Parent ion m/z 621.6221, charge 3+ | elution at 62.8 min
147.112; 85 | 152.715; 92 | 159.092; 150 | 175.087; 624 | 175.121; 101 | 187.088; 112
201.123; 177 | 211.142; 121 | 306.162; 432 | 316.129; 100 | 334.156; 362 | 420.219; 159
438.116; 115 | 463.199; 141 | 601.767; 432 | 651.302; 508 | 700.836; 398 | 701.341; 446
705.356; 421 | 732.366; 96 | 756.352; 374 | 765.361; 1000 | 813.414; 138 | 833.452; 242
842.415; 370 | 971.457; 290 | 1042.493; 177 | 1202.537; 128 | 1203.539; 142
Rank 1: FWEVVC(cam)AEHGIDSTGR
Probability: 99%
Modified residues: carbamidomethylation on C6
Molecular formula: C81H119N23O26S
Matched intensity: 77%
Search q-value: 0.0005
Protein: Tubulin beta-8 chain (TUBB8, P29516)
Protein positions: 20-35
Organism: Arabidopsis thaliana
Order taken from the database: F1-W2, G10-D12, S13-G15
Annotated peaks: 175.121: y(1) | 420.219: y(4) | 705.356: y(7) | 842.415: y(8) | 971.457: y(9) | 1042.493: y(10) | 1202.537: y(11) | 601.767: y(11)^2 | 651.302: y(12)^2 | 700.836: y(13)^2 | 765.361: y(14)^2 | 334.156: b(2) | 463.199: b(3) | 756.352: y(14)-18^2 | 306.162: a(2) | 316.129: int. WE | 159.092: W immonium | 701.341: y(13)^2 iso1 | 1203.539: y(11) iso1

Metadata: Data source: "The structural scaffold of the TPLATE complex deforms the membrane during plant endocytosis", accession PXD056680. The biological material was derived from Arabidopsis thaliana. Digestion protease: trypsin.